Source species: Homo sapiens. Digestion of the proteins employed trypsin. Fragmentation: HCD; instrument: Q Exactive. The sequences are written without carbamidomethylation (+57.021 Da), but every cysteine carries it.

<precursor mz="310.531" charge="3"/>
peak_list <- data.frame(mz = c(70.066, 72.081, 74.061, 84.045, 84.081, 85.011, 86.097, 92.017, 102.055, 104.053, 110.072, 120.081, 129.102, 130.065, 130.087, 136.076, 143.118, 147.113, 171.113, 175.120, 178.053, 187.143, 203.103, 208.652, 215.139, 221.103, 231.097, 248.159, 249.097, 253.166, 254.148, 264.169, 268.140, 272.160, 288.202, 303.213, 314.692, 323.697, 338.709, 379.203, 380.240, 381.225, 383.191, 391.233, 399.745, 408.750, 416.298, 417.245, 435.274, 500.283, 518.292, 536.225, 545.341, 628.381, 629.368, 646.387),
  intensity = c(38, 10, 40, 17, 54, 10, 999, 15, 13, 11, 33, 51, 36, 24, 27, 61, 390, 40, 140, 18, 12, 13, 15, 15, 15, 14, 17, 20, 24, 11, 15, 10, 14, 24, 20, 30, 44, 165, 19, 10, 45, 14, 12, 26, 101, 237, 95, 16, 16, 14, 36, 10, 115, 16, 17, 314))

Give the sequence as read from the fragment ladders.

Given a precursor m/z of 310.531 and a charge of 3+, the neutral mass equals 928.571 Da.

Starting from water plus a proton (19.018), the y series reads from the C-terminus:
y1 147.113: +128.095 = K
y2 303.213: +156.100 = R
y3 416.298: +113.085 = L/I
y4 545.341: +129.043 = E
y5 646.387: +101.046 = T
From the end of the y ladder to the whole peptide (MH+): 283.19 = an unread stretch

That gives <gap 283.19>TELRK; these steps do not settle the rest. Leu and Ile weigh the same, so both are written L.

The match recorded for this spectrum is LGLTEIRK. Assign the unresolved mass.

283.19: LGL, 283.190 by calculation
Calculated mass 928.571 Da; observed 928.571 Da.

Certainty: almost certain
Peaks accounted for: 147.113 (y1), 74.061 (y1^2), 303.213 (y2), 416.298 (y3), 208.652 (y3^2), 545.341 (y4), 646.387 (y5), 323.697 (y5^2), 380.240 (y6^2), 408.750 (y7^2), 171.113 (b2), 129.102 (y1-18), 130.087 (y1-17), 264.169 (y4-18^2), 628.381 (y5-18), 314.692 (y5-18^2), 399.745 (y7-18^2), 143.118 (a2), 187.143 (internal LT-28), 203.103 (internal TE-28), 215.139 (internal LT), 231.097 (internal TE), 254.148 (internal GLT-18), 272.160 (internal GLT), 500.283 (internal TEIR), 84.045 (immonium E-18), 84.081 (immonium K-17), 86.097 (immonium L/I), 102.055 (immonium E)